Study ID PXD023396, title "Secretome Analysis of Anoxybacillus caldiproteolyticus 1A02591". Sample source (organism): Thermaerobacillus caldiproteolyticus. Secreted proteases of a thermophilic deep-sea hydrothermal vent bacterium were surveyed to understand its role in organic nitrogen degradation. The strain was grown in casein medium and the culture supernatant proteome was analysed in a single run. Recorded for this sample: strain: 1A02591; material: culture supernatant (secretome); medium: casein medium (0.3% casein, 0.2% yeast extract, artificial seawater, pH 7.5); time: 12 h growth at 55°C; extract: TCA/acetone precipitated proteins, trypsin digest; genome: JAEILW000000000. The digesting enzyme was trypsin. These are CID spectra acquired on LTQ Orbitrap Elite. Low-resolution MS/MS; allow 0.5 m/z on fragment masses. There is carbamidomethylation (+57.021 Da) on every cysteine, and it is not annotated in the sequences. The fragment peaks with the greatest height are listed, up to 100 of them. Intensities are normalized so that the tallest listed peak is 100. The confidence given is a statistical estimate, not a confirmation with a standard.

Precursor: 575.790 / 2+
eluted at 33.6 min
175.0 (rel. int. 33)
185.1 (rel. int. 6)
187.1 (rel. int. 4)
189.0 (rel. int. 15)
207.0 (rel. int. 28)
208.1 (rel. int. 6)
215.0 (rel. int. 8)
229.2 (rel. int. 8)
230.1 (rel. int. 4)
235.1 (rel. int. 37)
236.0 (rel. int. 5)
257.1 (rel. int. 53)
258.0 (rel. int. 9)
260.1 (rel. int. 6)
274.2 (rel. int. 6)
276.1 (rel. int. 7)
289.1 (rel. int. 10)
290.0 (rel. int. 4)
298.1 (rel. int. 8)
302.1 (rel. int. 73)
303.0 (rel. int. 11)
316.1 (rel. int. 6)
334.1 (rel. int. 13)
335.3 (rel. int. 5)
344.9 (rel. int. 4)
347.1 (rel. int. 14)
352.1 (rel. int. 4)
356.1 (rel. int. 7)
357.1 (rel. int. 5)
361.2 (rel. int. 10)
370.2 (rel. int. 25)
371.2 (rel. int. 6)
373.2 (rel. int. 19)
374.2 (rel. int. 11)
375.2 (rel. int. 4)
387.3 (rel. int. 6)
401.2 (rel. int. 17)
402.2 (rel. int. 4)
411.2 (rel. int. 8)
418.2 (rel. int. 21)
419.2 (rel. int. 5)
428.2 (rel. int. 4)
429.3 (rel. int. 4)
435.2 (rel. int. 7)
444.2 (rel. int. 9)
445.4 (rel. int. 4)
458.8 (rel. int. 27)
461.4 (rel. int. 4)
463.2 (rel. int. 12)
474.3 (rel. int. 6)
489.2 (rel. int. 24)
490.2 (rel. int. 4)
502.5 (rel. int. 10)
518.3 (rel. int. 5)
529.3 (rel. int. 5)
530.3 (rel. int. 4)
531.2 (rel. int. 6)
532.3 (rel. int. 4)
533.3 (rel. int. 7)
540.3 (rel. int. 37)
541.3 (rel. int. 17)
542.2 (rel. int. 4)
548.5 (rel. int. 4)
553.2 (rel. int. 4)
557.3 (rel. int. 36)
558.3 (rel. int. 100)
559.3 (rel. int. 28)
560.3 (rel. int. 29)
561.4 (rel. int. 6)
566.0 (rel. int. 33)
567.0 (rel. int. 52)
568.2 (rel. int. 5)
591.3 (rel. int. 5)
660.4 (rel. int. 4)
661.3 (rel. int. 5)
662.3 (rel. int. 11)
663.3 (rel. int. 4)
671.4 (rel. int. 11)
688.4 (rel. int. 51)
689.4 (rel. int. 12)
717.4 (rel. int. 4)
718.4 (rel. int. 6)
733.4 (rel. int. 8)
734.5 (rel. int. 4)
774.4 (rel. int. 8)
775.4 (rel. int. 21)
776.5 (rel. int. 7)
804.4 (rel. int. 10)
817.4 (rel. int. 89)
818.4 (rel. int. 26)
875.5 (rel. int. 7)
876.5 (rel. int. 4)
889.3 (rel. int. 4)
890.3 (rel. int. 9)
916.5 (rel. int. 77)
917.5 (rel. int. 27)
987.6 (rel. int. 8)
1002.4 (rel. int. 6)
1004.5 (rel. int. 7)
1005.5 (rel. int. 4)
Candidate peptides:
#1 YAVEQAAAAEK [very strong, 99%]
Share of listed intensity explained: 46%
Bond coverage: 10 of 10
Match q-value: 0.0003
Precursor neutral mass: 1149.565 Da
Residues whose order the peaks leave open: none
Annotated peaks:
817.4  y8
916.5  y9
567.0  p-H2O++
688.4  y7
235.1  b2
560.3  y6
207.0  a2
458.8  y9++
917.5  y9 isotope
818.4  y8 isotope
489.2  y5
418.2  y4
401.2  y4-NH3
347.1  y3
334.1  b3
689.4  y7 isotope
463.2  b4
662.3  b6
671.4  y7-NH3
804.4  b8
987.6  y10
733.4  b7
276.1  y2
875.5  b9
435.2  a4
1004.5  b10
561.4  y6 isotope
316.1  b3-H2O
591.3  b5
419.2  y4 isotope
490.2  y5 isotope
1005.5  b10 isotope
734.5  b7 isotope
402.2  y4-NH3 isotope
876.5  b9 isotope
663.3  b6 isotope